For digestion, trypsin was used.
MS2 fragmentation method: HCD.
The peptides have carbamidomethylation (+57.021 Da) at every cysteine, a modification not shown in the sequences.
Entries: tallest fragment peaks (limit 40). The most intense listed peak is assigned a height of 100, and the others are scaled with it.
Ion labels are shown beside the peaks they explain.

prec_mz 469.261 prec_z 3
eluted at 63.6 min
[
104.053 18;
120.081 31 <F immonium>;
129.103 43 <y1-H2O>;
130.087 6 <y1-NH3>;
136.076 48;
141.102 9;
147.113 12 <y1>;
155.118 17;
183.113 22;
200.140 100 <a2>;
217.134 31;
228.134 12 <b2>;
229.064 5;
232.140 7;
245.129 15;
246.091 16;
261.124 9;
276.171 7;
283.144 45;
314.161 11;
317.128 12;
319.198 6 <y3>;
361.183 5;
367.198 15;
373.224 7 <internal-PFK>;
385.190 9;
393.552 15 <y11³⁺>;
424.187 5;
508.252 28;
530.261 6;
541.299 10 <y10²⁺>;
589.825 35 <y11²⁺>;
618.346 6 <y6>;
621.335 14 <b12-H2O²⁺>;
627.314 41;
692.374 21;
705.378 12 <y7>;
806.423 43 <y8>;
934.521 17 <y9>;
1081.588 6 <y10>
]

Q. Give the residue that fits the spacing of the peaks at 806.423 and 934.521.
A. The distance between the peaks is 128.098, which fits the residue mass of lysine (K), 128.095.

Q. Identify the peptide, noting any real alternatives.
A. NLPFKTSGLETAK
ID confidence: almost certain
Could also be: none in contention